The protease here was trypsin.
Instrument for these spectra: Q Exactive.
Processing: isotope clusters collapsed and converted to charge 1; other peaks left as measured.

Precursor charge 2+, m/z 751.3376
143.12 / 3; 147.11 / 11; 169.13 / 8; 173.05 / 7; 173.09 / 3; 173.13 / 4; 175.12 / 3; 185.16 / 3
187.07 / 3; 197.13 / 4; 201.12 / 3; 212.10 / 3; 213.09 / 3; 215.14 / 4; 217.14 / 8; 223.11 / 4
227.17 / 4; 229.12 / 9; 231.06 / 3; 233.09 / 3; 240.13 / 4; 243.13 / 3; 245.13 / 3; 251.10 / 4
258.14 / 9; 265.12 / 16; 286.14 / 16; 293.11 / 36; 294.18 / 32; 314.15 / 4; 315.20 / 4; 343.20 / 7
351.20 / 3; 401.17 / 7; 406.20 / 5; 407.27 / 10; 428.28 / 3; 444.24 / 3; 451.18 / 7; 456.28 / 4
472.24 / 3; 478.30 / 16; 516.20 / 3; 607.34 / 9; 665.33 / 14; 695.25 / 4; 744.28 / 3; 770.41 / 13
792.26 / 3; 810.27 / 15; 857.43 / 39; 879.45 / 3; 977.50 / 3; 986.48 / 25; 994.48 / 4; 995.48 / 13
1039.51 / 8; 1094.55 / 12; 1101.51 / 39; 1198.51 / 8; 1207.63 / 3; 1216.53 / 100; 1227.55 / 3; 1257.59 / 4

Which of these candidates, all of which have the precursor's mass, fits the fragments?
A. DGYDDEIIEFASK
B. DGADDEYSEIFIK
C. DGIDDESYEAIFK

The peptide is DGIDDESYEAIFK (C). The b and y ions that match come to 3 for A, 4 for B and 14 for C.

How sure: secure, 99%
Fragment ions:
y(10) 1216.53
y(9) 1101.51
y(7) 857.43
int YE 293.11
y(2) 294.18
y(8) 986.48
y(4) 478.30
int YE-CO 265.12
b(3) 286.14
y(6) 770.41
y(1) 147.11
y(3) 407.27
a(3) 258.14
y(5) 607.34
int ID 229.12
y(10)-H2O 1198.51
int SYEA 451.18
b(2) 173.05
b(4) 401.17
int SY 251.10
int SY-CO 223.11
int ID-CO 201.12
int DD 231.06
b(5) 516.20
int SY-H2O 233.09